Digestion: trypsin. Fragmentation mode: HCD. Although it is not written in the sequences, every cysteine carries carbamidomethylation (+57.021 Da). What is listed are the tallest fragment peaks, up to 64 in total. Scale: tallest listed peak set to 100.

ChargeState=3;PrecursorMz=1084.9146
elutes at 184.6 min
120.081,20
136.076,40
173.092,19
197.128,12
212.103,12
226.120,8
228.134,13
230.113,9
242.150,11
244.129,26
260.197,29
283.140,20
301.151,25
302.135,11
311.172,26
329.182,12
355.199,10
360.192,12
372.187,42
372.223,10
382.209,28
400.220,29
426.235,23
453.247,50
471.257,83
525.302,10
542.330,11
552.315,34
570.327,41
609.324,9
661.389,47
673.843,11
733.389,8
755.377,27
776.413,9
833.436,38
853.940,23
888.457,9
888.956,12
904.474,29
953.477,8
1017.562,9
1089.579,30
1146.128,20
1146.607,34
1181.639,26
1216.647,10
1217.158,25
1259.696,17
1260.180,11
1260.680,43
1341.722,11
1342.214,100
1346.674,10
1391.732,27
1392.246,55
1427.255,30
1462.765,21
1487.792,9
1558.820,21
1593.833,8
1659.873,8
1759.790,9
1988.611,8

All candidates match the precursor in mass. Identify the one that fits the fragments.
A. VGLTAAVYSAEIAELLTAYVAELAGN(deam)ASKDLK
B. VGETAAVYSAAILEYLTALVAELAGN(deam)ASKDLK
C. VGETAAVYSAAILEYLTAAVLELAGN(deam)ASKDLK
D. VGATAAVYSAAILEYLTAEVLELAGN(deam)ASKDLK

D, that is, VGATAAVYSAAILEYLTAEVLELAGN(deam)ASKDLK. Matched b and y fragment ions: 8 for A, 8 for B, 8 for C and 27 for D.

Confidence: high, 99%
Explained peaks: 136.076 Imm-Y; 173.092 internal AT; 212.103 internal GAT-H2O; 228.134 b3; 230.113 internal GAT; 242.150 internal AAV; 244.129 internal KD; 260.197 y2; 301.151 internal GATA; 302.135 internal TAE; 311.172 b4-H2O; 329.182 b4; 372.223 a5; 382.209 b5-H2O; 400.220 b5; 453.247 b6-H2O; 471.257 b6; 542.330 a7; 552.315 b7-H2O; 570.327 b7; 661.389 y6; 733.389 b8; 776.413 y7; 833.436 y8; 904.474 y9; 1017.562 y10; 1089.579 y20++; 1146.128 y21++; 1146.607 y11; 1181.639 y22++; 1217.158 y23++; 1259.696 y12; 1260.680 y24++; 1341.722 y13-NH3; 1342.214 y25++; 1391.732 y26++; 1427.255 y27++; 1462.765 y28++; 1487.792 y14; 1558.820 y15; 1593.833 b16; 1659.873 y16